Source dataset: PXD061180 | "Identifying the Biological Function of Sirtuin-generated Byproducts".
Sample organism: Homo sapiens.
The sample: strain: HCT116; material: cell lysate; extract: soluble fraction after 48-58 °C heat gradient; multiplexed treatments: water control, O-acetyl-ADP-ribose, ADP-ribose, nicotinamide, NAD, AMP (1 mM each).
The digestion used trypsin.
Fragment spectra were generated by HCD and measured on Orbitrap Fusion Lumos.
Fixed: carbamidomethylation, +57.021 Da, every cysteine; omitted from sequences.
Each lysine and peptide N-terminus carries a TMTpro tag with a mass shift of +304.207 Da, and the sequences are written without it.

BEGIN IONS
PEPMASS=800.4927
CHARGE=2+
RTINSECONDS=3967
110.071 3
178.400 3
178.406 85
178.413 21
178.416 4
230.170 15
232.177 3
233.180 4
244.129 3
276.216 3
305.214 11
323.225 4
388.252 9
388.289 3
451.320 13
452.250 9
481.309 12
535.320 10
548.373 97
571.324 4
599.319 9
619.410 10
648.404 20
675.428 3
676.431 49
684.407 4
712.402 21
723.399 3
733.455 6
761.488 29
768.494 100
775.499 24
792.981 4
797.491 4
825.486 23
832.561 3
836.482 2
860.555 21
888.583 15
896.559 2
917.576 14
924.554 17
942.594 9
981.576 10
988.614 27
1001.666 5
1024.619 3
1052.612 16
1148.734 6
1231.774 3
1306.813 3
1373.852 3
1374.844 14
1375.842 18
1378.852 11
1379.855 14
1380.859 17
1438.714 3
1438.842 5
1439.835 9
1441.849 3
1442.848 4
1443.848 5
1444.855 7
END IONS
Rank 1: M[Oxidation]FLLVGAPK
Assignment confidence: confident
Mods: oxidation on M1
Calculated mass: 1598.9715 Da
Backbone bonds with an ion: 8 of 8
Ion assignments:
305.214 tag ion
388.252 y5^2+
451.320 y1
452.250 b1
535.320 b2-64
548.373 y2
571.324 a2
599.319 b2
619.410 y3
648.404 b3-64
676.431 y4
684.407 a3
712.402 b3
761.488 b4-64
768.494 p-64^2+
775.499 y5
797.491 a4
825.486 b4
860.555 b5-64
888.583 y6
896.559 a5
917.576 b6-64
924.554 b5
981.576 b6
988.614 b7-64
1001.666 y7
1024.619 a7
1052.612 b7
1148.734 y8